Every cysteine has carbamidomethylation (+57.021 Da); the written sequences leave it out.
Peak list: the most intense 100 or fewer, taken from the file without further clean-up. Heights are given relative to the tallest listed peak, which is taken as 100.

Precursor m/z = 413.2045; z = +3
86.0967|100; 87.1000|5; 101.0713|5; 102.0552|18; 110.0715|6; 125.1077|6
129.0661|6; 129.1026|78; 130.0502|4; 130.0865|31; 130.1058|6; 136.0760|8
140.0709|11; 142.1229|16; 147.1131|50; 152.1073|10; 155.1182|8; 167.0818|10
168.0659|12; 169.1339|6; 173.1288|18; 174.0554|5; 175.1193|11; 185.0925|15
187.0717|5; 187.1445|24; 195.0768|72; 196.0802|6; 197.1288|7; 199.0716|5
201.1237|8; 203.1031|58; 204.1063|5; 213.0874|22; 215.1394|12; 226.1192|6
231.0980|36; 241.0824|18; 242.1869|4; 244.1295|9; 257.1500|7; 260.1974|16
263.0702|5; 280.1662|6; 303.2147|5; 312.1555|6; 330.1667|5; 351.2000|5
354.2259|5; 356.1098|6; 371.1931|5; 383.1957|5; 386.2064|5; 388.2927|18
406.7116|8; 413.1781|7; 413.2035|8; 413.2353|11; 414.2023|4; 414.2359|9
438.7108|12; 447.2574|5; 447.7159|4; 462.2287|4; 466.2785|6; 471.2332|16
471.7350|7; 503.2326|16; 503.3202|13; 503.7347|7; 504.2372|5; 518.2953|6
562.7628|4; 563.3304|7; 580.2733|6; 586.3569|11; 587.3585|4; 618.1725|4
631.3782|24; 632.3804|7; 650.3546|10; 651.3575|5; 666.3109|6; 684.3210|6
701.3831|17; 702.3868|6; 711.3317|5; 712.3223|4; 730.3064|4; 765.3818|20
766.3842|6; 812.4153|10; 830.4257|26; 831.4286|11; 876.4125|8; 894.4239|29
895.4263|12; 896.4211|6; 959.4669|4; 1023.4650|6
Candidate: LTEEDM[Oxidation]DKLK 99%
Theoretical neutral mass: 1236.5908 Da
Precursor error: +0.7 ppm
Bond coverage: 9 of 9
Annotation: 86.0967 -> immonium L/I | 129.1026 -> y1-H2O | 147.1131 -> y1 | 130.0865 -> y1-NH3 | 894.4239 -> y7 | 830.4257 -> y7-CH4SO | 187.1445 -> a2 | 765.3818 -> y6 | 388.2927 -> y3 | 102.0552 -> immonium E | 701.3831 -> y6-CH4SO | 260.1974 -> y2 | 503.2326 -> y8-H2O^2 | 503.3202 -> y4 | 895.4263 -> y7+i | 438.7108 -> y7-H2O^2 | 215.1394 -> b2 | 831.4286 -> y7-CH4SO+i | 586.3569 -> y5-CH4SO | 650.3546 -> y5 | 413.2035 -> prec^3 | 876.4125 -> y7-H2O | 197.1288 -> b2-H2O | 503.7347 -> y8-H2O^2+i | 702.3868 -> y6-CH4SO+i | 896.4211 -> y7+2i | 1023.4650 -> y8 | 766.3842 -> y6+i | 130.1058 -> y1-H2O+i | 87.1000 -> immonium L/I+i | 351.2000 -> y6-CH4SO^2 | 383.1957 -> y6^2 | 504.2372 -> y8-H2O^2+2i | 651.3575 -> y5+i | 959.4669 -> y8-CH4SO | 562.7628 -> y9^2 | 447.7159 -> y7^2 | 242.1869 -> y2-H2O | 587.3585 -> y5-CH4SO+i

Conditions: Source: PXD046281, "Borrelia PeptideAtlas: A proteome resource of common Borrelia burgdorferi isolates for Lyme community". Sample species: Borreliella burgdorferi. Experimental condition: run type: fraction series; strain: B31-5A4; extract: total proteome, high pH reversed-phase fractionation; fraction: fraction 6.